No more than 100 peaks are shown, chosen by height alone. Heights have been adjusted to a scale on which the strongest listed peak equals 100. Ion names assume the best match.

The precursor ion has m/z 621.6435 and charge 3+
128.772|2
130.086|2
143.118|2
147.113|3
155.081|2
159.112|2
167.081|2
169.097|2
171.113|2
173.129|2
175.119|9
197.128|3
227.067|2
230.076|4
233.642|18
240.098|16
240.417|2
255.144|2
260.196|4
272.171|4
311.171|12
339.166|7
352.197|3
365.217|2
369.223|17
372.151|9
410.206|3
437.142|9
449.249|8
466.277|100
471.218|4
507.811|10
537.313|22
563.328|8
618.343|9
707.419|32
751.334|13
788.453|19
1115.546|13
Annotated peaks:
m/z 175.119: y1+ +R
m/z 272.171: y2+ +P
m/z 369.223: y3+ +P
m/z 466.277: y4+ +P
m/z 233.642: y4++
m/z 537.313: y5+ +A
m/z 707.419: y7+ +GL
m/z 507.811: y10++ +PPL
m/z 230.076: b3+ +GGD
m/z 372.151: b5+ +AA
m/z 471.218: b6+ +V
m/z 255.144: y2-NH3+
m/z 352.197: y3-NH3+
m/z 449.249: y4-NH3+
m/z 751.334: b10-H3PO4+
m/z 1115.546: b14-H3PO4+
m/z 143.118: int. AV-CO
m/z 155.081: int. PG
m/z 169.097: int. AP
m/z 171.113: int. AV
m/z 365.217: int. GPPL
Call: GGDAAVS[+79.9663]PGGPPLGLAPPPR
Posterior probability: 99%
Mods: phosphorylation on S7
Error: -0.0 ppm
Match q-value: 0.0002
Taxon: Homo sapiens
Order not shown by the fragments: G1-D3, S7-G10, P11-L13, G14-L15

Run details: The sample was prepared from Homo sapiens. The peptides result from digestion with trypsin. MS/MS acquired on Q Exactive Plus.